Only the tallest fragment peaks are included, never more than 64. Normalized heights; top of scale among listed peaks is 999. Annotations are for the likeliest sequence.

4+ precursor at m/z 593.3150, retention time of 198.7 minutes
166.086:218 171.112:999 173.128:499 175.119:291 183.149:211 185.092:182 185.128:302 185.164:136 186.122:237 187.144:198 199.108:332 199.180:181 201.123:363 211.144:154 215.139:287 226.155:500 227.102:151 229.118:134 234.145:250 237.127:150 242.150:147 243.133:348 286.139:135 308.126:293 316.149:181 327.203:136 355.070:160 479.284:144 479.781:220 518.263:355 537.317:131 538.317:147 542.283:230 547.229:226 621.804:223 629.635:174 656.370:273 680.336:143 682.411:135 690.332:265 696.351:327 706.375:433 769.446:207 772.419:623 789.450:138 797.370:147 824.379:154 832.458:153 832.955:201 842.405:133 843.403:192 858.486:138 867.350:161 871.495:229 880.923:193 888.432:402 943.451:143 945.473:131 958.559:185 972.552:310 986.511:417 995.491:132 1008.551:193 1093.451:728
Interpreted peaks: 308.13 y2 +C[Carboxymethyl]K; 518.26 y4 +PL; 867.35 y7 +STC[Carboxymethyl]; 1093.45 y9 +PE; 547.23 y9^2+; 824.38 y14^2+; 880.92 y15^2+ +L; 995.49 y17^2+ +TK; 696.35 y18^3+ +P; 171.11 b2 +AV; 327.20 internal PTK; 682.41 internal PTKLEL
Candidates:
- AVLPTKLELSPKPESTC[Carboxymethyl]PLC[Carboxymethyl]K (0.90)
Elemental formula: C104H176N24O34S2; Calculated monoisotopic mass: 2369.2222 Da; Bond coverage: 9 of 20; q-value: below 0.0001; From protein: Protein piccolo (PCLO, F7GR19); Location: 1013-1033; Taxon: Callithrix jacchus; Measured neutral mass: 2369.231 Da

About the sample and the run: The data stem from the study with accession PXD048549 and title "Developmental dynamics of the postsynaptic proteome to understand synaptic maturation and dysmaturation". Organisms in this study: Callithrix jacchus and Mus musculus. Protease: trypsin. Mass spectrometer: Q Exactive HF-X. Fragmentation method: HCD.